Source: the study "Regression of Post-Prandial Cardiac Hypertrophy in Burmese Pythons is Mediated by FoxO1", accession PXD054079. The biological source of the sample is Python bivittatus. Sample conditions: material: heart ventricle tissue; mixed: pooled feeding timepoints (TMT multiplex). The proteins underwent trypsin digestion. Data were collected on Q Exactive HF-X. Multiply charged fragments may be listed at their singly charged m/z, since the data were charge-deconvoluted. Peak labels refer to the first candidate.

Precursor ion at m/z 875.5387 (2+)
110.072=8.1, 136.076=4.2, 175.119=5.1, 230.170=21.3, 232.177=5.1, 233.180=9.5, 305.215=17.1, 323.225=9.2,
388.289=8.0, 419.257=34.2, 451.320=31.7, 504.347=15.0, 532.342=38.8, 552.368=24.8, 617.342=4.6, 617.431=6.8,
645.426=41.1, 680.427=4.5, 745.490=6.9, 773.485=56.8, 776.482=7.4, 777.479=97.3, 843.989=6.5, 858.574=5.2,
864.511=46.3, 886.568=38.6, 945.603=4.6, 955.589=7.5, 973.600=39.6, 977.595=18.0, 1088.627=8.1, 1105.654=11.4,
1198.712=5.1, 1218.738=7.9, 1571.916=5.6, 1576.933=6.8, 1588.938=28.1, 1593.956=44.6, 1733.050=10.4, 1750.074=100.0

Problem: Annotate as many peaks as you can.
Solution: 451.32 = y1, 552.37 = y2, 680.43 = y3, 777.48 = y4, 864.51 = y5, 977.60 = y6, 1105.65 = y7, 1218.74 = y8, 419.26 = b1, 532.34 = b2, 645.43 = b3, 773.49 = b4, 886.57 = b5, 973.60 = b6, 1198.71 = b8, 1088.63 = y7-NH3, 955.59 = b6-H2O, 504.35 = a2, 617.43 = a3, 745.49 = a4, 858.57 = a5, 945.60 = a6, 1750.07 = prec, 305.22 = intact tag

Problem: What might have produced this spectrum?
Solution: [+304.2071]-NLLQLSPQTK[+304.2071] - secure

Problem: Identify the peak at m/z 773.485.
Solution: mz=773.485; ion=b4; description=the first 4 residues (NLLQ), charge 1+